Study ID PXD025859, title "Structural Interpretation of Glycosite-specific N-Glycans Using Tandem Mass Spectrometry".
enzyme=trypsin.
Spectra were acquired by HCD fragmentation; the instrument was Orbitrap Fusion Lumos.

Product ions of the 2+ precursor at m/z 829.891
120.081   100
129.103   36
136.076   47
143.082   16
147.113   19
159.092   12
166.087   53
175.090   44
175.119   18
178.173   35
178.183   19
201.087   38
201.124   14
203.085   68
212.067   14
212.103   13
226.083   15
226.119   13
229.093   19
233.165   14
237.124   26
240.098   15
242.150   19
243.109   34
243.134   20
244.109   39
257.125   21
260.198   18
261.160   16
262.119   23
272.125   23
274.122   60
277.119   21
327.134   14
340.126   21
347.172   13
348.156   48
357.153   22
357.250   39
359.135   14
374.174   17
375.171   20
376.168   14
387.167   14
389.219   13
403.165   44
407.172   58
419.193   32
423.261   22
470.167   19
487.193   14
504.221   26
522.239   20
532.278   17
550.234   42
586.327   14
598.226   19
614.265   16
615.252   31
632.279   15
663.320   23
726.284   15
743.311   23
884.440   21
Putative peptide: MAAEFIQQFNNQAF, very high, 99%
Mods: none
Elemental formula: C75H107N19O22S
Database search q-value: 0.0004
Measured neutral mass: 1657.767 Da
Peptide ends: one end was not made by the enzyme
Order not shown by the fragments: M1-A2, Q7-Q12
Explained peaks:
120.081,imm(F)
203.085,b2
274.122,b3
166.087,y1
348.156,y3-NH3
403.165,b4
175.090,a2
550.234,b5
419.193,int(AAEF)
237.124,y2
504.221,int(QFNN)
272.125,int(AAE)
663.320,b6
357.153,int(NNQ)
522.239,a5
375.171,a4
347.172,y3-H2O
389.219,int(FIQ)